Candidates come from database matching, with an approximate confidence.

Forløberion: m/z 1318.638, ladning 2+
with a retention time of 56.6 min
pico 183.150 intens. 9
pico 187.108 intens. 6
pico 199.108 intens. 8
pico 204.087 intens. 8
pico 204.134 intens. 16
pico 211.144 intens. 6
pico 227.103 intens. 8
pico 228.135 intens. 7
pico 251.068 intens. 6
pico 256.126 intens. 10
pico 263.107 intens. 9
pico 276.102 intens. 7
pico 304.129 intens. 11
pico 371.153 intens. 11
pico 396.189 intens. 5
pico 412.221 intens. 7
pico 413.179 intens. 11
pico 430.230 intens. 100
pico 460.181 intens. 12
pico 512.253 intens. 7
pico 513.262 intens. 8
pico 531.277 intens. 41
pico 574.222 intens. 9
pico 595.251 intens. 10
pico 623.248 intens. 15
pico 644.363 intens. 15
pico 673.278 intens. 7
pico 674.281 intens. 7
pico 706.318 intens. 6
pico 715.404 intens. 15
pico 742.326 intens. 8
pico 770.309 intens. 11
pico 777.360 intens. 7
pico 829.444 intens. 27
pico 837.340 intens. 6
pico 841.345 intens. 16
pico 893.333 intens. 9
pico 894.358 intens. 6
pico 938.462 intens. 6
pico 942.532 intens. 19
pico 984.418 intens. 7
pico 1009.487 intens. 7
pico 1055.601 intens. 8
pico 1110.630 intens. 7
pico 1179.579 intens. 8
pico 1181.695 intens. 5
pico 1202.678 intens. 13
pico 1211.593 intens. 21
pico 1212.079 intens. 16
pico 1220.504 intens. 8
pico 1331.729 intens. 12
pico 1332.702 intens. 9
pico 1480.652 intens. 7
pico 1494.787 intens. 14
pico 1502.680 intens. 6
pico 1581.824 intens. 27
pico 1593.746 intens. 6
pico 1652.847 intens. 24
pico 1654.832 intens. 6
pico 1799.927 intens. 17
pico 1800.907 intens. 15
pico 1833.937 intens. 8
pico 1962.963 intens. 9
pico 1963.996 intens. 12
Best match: DVPASGM(ox)YFASYEFLLNALTPEGK (very strong, 99%)
Calculated mass: 2635.2516 Da; Bond coverage: 16 of 23; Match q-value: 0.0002
Identified fragments: 187.108 a2, 199.108 internal TP, 204.134 y2, 227.103 internal PE, 228.135 internal LN, 412.221 y4-H2O, 430.230 y4, 513.262 y5-H2O, 531.277 y5, 623.248 internal PASGM(ox)Y, 644.363 y6, 674.281 b7, 715.404 y7, 829.444 y8, 837.340 b8, 942.532 y9, 984.418 b9, 1055.601 y10, 1202.678 y11, 1211.593 y22 2+, 1331.729 y12, 1494.787 y13, 1581.824 y14, 1652.847 y15, 1799.927 y16, 1962.963 y17

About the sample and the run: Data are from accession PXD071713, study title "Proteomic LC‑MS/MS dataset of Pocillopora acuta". Organism: Pocillopora acuta. Pools of 10 larvae extracted with TFA and neutralised with Tris, reduced (TCEP), alkylated (chloroacetamide), trypsin-digested and C18-desalted. NanoLC on CSH C18 with a 45 min gradient, Q Exactive HF, positive ESI, Top20 DDA. Recorded for this sample: material: whole larvae (pool of 10); time: stage 4 settler. The proteins had been digested by trypsin. The fragmentation method was HCD, and the measurements were made on Q Exactive HF.